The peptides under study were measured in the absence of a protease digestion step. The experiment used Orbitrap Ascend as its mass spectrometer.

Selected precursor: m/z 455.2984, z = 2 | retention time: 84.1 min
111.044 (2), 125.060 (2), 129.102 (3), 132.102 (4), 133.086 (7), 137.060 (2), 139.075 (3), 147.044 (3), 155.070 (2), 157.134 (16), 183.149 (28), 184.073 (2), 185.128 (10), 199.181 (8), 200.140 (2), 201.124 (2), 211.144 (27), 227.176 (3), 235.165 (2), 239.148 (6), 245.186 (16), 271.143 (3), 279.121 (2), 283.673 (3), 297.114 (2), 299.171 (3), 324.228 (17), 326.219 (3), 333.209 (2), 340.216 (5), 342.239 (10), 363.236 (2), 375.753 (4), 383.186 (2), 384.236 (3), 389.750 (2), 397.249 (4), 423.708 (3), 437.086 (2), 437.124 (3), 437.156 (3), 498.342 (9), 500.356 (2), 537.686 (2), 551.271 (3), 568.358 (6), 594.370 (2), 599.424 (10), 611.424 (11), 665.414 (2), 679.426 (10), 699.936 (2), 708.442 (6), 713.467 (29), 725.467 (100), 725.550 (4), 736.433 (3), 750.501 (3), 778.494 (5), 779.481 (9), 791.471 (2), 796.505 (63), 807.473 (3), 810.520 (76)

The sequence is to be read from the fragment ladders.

The precursor ion (m/z 455.2984, charge 2+) has a neutral mass of 908.582 Da.

The y ladder begins at 19.018 (water plus a proton) and is read from the C-terminus:
y1 132.102: +113.084 = L/I
y2 245.186: +113.084 = L/I
y3 342.239: +97.053 = P
y4 498.342: +156.103 = R
y5 611.424: +113.082 = L/I
y6 725.467: +114.043 = N
y7 796.505: +71.038 = A
How far from the last y ion to MH+? 113.08 = L/I

The b series is read from the N-terminus and starts from a proton (1.007):
b2 185.128: +184.121 = a gap (could be A + L/I, in either order)
b3 299.171: +114.043 = N
b5 568.358: +269.187 = a gap (could be L/I + R, in either order)
b6 665.414: +97.056 = P
b7 778.494: +113.080 = L/I
The last b ion falls 113.08 short of MH+ minus water, which corresponds to L/I

For the matched peptide, LANLRPLL, the calculated mass is 908.581 Da. The masses do not tell L from I, so that choice is not read from the ladders.

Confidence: 99%
Identified fragments:
mz,ion
725.467,y6
796.505,y7
183.149,int PL-CO
211.144,int PL
324.228,y3-H2O
157.134,a2
245.186,y2
611.424,y5
342.239,y3
185.128,b2
779.481,y7-NH3
498.342,y4
708.442,y6-NH3
568.358,b5
778.494,b7
132.102,y1
227.176,y2-H2O
750.501,a7
299.171,b3
384.236,int NLR
665.414,b6
333.209,b6 2+
389.750,b7 2+
363.236,y6 2+